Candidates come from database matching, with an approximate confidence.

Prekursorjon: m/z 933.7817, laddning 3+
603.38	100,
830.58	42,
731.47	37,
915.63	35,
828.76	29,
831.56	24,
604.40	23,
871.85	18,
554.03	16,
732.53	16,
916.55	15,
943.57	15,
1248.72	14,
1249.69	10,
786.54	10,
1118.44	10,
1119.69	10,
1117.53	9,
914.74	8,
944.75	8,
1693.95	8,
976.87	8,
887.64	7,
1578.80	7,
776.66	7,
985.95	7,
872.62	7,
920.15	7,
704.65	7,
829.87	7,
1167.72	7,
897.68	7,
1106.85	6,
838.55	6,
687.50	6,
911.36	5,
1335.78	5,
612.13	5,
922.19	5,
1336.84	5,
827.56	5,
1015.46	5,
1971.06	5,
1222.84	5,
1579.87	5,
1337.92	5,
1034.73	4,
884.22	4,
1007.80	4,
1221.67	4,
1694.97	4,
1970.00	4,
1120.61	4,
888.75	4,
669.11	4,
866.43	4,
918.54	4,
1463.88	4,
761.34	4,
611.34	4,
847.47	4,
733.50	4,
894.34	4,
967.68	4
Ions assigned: [(554.03, "y(9)^2"), (603.38, "y(5)"), (604.40, "y(5) isotope"), (687.50, "b(6)"), (704.65, "y(12)^2"), (731.47, "y(6)"), (776.66, "y(14)^2"), (786.54, "b(7)"), (830.58, "y(7)"), (831.56, "y(7) isotope"), (838.55, "b(16)-H2O^2"), (847.47, "b(16)^2"), (871.85, "y(23)^3"), (897.68, "b(8)-H2O"), (914.74, "y(16)^2"), (915.63, "b(8)"), (916.55, "b(8) isotope"), (920.15, "b(17)-H2O^2"), (1007.80, "y(18)^2"), (1106.85, "y(9)"), (1248.72, "b(11)"), (1249.69, "b(11) isotope"), (1335.78, "b(12)"), (1463.88, "b(14)"), (1578.80, "b(15)"), (1579.87, "b(15) isotope"), (1693.95, "b(16)"), (1694.97, "b(16) isotope"), (1970.00, "b(18)"), (1971.06, "b(18) isotope")]
Candidate: GEETNRVEGFESGADDYIVKPFSPR (confidence 99%)
Modifications: none
Formula: C122H183N33O43
Monoisotopic mass: 2798.3148 Da
Backbone bonds with an ion: 14 of 24
Observed mass: 2798.323 Da

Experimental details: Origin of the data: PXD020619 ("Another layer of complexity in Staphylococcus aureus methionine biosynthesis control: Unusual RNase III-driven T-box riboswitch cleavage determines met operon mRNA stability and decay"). Species of origin: Staphylococcus aureus subsp. aureus str. Newman. Digestion: trypsin. Ions fragmented via CID. Fragment tolerance: 0.5 m/z.